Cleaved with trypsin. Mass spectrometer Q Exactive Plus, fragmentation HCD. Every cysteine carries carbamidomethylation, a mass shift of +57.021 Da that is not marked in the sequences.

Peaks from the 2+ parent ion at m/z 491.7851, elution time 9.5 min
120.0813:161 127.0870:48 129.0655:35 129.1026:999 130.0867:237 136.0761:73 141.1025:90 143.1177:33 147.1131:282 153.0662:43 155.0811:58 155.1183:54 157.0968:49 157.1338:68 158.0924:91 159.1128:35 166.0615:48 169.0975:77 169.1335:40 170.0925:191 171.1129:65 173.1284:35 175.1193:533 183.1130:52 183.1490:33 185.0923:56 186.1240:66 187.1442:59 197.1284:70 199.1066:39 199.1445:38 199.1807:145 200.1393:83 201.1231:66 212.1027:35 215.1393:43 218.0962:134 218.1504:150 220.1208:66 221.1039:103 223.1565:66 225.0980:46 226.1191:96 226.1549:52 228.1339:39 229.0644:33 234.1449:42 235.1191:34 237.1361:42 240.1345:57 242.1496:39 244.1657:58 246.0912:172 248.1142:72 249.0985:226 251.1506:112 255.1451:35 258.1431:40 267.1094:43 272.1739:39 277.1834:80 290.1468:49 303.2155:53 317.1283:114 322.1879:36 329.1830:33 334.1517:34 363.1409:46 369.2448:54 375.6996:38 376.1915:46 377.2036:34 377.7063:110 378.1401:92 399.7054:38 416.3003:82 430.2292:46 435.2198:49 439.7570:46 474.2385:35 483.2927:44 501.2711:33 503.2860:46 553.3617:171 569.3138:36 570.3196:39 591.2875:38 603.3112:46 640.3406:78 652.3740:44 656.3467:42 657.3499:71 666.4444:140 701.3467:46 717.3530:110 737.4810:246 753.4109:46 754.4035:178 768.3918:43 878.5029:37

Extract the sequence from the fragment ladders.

Precursor at m/z 491.7851 and 2+, hence neutral mass 981.556 Da.

We read the y series from the C-terminus, starting from water plus a proton (19.018):
y1 175.1193: +156.1015 = R
y2 303.2155: +128.0962 = K
y3 416.3003: +113.0848 = L/I
y4 553.3617: +137.0614 = H
y5 666.4444: +113.0827 = L/I
y6 737.4810: +71.0366 = A
Step from the final y ion to the whole peptide (MH+): 245.08 = maybe M + N; order not shown

b ions, from the N-terminus, starting at a proton (1.007):
b2 246.0912: +245.0839 = maybe M + N; order not shown
b3 317.1283: +71.0371 = A

Sequence with mass gaps: (245.0839 Da)ALHLKR. Each L may be isoleucine.

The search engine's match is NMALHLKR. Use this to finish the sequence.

245.0839 = NM (calculated 245.083)
The whole peptide comes to 981.554 Da, against 981.556 measured.

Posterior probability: 99%
Annotated peaks:
175.1193,y1
303.2155,y2
416.3003,y3
553.3617,y4
277.1834,y4(2+)
666.4444,y5
737.4810,y6
369.2448,y6(2+)
246.0912,b2
317.1283,b3
158.0924,y1-NH3
229.0644,b2-NH3
218.0962,a2
322.1879,int(ALH)